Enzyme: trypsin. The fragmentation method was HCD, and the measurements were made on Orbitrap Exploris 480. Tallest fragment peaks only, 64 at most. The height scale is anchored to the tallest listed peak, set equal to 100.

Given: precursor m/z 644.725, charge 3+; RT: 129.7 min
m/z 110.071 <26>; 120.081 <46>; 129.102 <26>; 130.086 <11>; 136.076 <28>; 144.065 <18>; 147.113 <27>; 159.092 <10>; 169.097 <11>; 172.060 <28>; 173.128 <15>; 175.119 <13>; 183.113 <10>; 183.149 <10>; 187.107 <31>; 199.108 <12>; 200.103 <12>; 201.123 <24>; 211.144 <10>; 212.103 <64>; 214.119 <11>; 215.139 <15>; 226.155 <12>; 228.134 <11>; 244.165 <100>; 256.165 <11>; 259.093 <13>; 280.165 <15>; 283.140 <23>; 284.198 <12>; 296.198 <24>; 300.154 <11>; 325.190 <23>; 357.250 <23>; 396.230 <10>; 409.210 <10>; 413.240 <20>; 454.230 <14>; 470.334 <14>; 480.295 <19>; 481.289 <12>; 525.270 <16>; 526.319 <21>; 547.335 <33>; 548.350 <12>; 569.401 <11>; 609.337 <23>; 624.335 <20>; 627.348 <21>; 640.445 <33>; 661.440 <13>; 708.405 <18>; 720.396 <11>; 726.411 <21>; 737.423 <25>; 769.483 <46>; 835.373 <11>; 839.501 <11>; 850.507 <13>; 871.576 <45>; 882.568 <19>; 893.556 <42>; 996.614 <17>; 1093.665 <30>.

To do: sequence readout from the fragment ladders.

With a charge of 3+, the precursor at m/z 644.725 amounts to 1931.153 Da as a neutral molecule.

y fragments, read from the C-terminus, starting with one water and one proton (19.018):
y1 147.113: +128.095 = K
y2 244.165: +97.052 = P
y3 357.250: +113.085 = L/I
y4 470.334: +113.084 = L/I
y5 569.401: +99.067 = V
y6 640.445: +71.044 = A
y7 769.483: +129.038 = possibly E
y8 882.568: +113.085 = L/I
y9 996.614: +114.046 = N
y10 1093.665: +97.051 = P
From the last y ion to the whole peptide (MH+): 838.50 = a gap, not read here

b ladder from the N-terminus, baseline proton = 1.007:
b2 201.123: +200.116 = a mass that would fit L/I + S, or T + V
b? 627.348: +426.225 = a gap, not read here
b? 726.411: +99.063 = V
b? 839.501: +113.090 = L/I

These singly charged ions give only part of the sequence: [200.116][426.225]VLPNL[129.038]AVLLPK. L = Leu or Ile.

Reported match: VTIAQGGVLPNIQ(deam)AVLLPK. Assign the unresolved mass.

Gap 200.116 -> VT (200.116)
Gap 426.225 -> IAQGG (426.223)
Gap 129.038 -> Q(deam) (129.043)
The whole peptide comes to 1931.146 Da, against 1931.153 measured.

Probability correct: 99%
Ion assignments:
- y1, 147.11
- y2, 244.17
- y3, 357.25
- y4, 470.33
- y5, 569.40
- y6, 640.45
- y7, 769.48
- y8, 882.57
- y9, 996.61
- y10, 1093.67
- y10++, 547.34
- b2, 201.12
- b7, 627.35
- b8, 726.41
- b9, 839.50
- y1-H2O, 129.10
- y1-NH3, 130.09
- y2-H2O, 226.16
- b2-H2O, 183.11
- b3-H2O, 296.20
- b7-H2O, 609.34
- b8-H2O, 708.41
- a2, 173.13
- internal-GGV, 214.12
- internal-AVL, 284.20
- internal-Q(deam)AV, 300.15
- internal-LPN, 325.19
- internal-IQ(deam)AV, 413.24
- internal-PNIQ(deam), 454.23
- internal-PNIQ(deam)A, 525.27
- internal-PNIQ(deam)AV, 624.34